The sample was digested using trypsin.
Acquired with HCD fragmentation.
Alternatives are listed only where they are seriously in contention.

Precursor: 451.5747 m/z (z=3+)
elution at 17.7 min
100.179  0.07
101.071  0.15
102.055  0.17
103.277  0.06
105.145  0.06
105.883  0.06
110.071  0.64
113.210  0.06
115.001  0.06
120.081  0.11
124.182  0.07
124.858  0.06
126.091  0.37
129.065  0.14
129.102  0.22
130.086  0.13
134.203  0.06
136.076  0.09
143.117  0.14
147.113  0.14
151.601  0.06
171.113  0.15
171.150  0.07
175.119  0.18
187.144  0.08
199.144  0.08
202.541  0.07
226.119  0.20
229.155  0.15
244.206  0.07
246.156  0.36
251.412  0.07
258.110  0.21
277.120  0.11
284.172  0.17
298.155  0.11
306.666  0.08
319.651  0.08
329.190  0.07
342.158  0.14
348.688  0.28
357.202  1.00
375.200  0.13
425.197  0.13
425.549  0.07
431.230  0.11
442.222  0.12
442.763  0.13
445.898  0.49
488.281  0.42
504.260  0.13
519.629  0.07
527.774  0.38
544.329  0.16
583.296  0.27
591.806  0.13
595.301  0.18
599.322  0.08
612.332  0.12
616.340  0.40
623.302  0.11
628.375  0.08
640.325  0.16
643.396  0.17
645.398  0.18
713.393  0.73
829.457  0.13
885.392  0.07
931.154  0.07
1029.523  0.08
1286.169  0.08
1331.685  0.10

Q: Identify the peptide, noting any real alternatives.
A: (ac)-KQFGHPQIEAR 0.99

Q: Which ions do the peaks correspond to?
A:
101.07 imm. Q
102.06 imm. E
110.07 imm. H
120.08 imm. F
143.12 a1
171.11 b1
175.12 y1
226.12 int(PQ)
246.16 y2
342.16 int(FGH)
348.69 y6-NH3++
357.20 y6++
375.20 y3
445.90 parent-NH3+++
488.28 y4
527.77 y9++
583.30 y10-NH3++
591.81 y10++
599.32 y5-NH3
616.34 y5
623.30 b5-NH3
640.33 b5
713.39 y6

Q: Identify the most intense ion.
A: m/z 357.202 is due to y6++, that is, the last 6 residues (PQIEAR), charge 2+.

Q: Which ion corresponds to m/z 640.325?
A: m/z 640.325 is labelled b5, which refers to the first 5 residues (KQFGH), charge 1+.

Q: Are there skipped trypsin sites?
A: After K1; 1 in total.

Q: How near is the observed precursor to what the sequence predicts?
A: Computed m/z 451.5738, giving +1.9 ppm error.